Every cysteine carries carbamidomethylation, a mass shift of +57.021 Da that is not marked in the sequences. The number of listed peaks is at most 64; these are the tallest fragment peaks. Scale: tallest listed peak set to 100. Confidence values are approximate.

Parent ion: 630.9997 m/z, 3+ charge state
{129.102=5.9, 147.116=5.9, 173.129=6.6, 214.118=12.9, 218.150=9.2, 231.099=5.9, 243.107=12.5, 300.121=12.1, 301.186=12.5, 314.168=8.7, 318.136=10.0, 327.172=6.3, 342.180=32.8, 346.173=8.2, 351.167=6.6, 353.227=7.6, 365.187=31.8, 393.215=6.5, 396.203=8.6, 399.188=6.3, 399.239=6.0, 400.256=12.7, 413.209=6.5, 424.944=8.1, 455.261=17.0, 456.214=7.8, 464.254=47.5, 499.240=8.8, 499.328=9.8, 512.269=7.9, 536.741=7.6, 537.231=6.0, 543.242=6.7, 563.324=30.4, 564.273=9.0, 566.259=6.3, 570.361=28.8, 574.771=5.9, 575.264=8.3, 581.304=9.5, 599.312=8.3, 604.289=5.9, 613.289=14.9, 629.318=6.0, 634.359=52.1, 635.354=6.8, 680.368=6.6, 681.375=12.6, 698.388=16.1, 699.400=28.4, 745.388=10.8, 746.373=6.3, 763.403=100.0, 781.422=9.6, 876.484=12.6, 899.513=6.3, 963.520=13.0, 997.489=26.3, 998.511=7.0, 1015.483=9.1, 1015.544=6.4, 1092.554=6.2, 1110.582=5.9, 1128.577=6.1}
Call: VNQIGSVTESIEAVVM[+15.9949]AK
Chance of being right: 0.99
Modifications: oxidation on M16
Chemical formula: C80H139N21O29S
Error: +0.2 ppm
Share of listed intensity explained: 69%
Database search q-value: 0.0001
Marked peaks:
129.10,y1-H2O
214.12,b2
218.15,y2
231.10,int. TE
243.11,int. NQ
301.19,y3-CH4SO
342.18,b3
365.19,y3
400.26,y4-CH4SO
455.26,b4
464.25,y4
499.33,y5-CH4SO
563.32,y5
570.36,y6-CH4SO
581.30,b6-H2O
599.31,b6
634.36,y6
680.37,b7-H2O
698.39,b7
699.40,y7-CH4SO
745.39,y7-H2O
746.37,y7-NH3
763.40,y7
781.42,b8-H2O
876.48,y8
963.52,y9
997.49,b10-H2O
1092.55,y10
1110.58,b11-H2O
1128.58,b11

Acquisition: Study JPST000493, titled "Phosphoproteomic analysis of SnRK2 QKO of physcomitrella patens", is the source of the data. Experimental condition: organism: Physcomitrella patens. Protease for the digest: trypsin. The instrument was TripleTOF 5600.